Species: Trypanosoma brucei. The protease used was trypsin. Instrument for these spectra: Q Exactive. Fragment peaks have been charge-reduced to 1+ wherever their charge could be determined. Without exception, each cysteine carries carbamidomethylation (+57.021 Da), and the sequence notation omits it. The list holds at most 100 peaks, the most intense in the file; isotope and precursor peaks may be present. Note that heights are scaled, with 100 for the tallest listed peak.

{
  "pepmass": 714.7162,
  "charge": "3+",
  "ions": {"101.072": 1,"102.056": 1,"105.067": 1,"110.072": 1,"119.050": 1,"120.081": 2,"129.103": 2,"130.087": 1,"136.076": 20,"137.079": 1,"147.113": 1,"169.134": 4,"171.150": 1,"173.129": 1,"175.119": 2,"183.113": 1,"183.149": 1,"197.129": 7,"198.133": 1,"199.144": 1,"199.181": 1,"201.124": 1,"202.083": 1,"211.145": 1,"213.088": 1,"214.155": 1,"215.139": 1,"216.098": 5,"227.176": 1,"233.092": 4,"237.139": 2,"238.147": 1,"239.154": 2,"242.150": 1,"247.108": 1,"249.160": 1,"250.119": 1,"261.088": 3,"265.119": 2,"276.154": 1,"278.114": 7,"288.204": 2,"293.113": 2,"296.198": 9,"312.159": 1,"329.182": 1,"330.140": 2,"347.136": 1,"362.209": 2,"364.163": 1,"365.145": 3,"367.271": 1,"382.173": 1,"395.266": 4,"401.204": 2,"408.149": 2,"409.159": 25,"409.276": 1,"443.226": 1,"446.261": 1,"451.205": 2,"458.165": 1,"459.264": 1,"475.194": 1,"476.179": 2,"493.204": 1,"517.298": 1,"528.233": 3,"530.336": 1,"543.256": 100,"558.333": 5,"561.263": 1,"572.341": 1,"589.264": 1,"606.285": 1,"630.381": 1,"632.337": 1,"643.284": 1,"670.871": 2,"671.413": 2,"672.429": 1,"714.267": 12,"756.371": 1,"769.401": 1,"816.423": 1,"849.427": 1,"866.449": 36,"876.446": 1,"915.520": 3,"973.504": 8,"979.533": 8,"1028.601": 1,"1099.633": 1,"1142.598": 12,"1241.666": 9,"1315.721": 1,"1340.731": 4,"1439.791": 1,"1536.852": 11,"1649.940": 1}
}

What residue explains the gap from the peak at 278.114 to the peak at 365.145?
Here the gap is 87.031, a match for serine (S) with its residue mass of 87.032.

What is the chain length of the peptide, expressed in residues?
18 amino acid residues.

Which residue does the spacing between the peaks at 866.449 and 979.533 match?
gap=113.084; residue=leucine or isoleucine (L/I); residue mass=113.084

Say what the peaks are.
101.07 [imm(Q)], 102.06 [imm(E)], 110.07 [imm(H)], 136.08 [imm(Y)], 137.08 [imm(Y) 13C], 175.12 [y1], 250.12 [a2], 261.09 [b2-NH3], 278.11 [b2], 288.20 [y2], 296.20 [int PVV], 329.18 [int SQL], 330.14 [int NSQ], 347.14 [b3-H2O], 362.21 [int VVY], 365.15 [b3], 395.27 [int PVVV], 443.23 [int NSQL], 475.19 [b4-H2O], 476.18 [b4-NH3], 493.20 [b4], 558.33 [int PVVVY], 589.26 [b5-NH3], 606.29 [b5], 632.34 [y5], 670.87 [y11(2+)], 671.41 [int PVVVYL], 769.40 [y6], 849.43 [y7-NH3], 866.45 [y7], 979.53 [y8], 1142.60 [y9], 1241.67 [y10], 1340.73 [y11], 1439.79 [y12], 1536.85 [y13], 1649.94 [y14]

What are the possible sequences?
YNSQLPVVVYLPHNTELR
Certainty: very strong
Competing matches: n/a

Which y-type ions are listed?
y1, y2, y5, y6, y7, y8, y9, y10, y11, y12, y13 and y14.